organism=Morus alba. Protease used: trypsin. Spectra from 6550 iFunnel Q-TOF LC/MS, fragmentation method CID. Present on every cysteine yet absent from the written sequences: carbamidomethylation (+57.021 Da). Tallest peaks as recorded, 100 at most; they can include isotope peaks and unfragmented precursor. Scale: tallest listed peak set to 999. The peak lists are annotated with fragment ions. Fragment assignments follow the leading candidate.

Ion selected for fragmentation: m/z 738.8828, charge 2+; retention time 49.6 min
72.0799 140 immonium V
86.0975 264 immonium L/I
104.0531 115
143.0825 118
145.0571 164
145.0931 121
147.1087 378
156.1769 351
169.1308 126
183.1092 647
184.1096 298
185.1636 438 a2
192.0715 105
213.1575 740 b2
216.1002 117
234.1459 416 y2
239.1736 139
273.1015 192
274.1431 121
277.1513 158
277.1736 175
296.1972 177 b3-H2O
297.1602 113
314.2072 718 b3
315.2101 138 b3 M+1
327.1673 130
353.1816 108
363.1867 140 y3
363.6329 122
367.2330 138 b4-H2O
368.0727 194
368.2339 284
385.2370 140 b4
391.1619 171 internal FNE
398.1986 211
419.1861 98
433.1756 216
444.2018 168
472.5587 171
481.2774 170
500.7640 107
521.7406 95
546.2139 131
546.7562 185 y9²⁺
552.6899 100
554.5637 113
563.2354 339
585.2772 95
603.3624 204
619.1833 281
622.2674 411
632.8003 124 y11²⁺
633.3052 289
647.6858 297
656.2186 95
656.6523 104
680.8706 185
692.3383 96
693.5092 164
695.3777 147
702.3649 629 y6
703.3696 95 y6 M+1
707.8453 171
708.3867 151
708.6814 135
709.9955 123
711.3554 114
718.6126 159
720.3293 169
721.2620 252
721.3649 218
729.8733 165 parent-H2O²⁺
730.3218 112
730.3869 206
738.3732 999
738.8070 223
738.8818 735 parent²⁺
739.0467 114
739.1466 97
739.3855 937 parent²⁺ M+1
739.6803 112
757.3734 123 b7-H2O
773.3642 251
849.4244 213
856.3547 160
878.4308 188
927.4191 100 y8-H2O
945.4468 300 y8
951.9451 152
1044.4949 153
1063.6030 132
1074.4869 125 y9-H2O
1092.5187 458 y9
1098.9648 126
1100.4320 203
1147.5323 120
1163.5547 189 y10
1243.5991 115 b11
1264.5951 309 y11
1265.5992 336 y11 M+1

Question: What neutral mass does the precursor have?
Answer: By the relation M = (m/z − 1.00728) × 2, M is 1475.751 Da.

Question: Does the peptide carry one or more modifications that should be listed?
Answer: Nope.

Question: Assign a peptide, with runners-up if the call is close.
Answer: LVTAFNEPIEESK
How sure: confident